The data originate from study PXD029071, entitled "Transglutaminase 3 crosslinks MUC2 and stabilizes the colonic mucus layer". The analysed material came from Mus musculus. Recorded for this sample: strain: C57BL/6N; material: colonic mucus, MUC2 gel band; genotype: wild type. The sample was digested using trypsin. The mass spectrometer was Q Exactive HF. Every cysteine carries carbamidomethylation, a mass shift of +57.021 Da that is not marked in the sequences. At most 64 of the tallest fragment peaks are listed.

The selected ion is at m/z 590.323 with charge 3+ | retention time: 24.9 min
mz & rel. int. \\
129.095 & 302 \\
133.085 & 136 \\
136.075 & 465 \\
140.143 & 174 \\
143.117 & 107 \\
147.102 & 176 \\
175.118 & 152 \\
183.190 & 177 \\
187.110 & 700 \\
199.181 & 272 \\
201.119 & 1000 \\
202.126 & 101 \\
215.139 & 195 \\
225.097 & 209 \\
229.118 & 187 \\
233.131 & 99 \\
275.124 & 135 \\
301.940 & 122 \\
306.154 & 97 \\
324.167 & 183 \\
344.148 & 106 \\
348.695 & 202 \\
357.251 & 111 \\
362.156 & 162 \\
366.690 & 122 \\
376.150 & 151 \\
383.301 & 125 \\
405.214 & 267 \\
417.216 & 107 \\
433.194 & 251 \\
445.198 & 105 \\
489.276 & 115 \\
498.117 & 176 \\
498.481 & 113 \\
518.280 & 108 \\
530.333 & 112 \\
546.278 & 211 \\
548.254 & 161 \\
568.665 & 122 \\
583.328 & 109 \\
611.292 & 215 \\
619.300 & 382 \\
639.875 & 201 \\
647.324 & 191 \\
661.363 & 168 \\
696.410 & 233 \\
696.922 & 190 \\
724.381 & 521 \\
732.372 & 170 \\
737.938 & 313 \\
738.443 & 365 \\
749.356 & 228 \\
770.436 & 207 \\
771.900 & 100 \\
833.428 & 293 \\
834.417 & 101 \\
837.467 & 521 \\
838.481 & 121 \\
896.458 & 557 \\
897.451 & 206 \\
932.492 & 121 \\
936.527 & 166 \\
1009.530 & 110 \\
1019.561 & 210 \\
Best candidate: LLSHCLLVTLASHHPA, 99%
Chemical formula: C79H129N23O21S
Calculated monoisotopic mass: 1767.9454 Da
Share of listed intensity explained: 35%
Fragment matches:
  187.110 y2
  199.181 a2
  306.154 b5^2
  324.167 y3
  344.148 internal SHH-H2O
  362.156 internal SHH
  366.690 y7^2
  417.216 y8^2
  433.194 internal ASHH
  548.254 y5
  611.292 b5
  619.300 y6
  724.381 b6
  732.372 y7
  771.900 y14^2
  833.428 y8
  837.467 b7
  932.492 y9
  936.527 b8
  1019.561 b9-H2O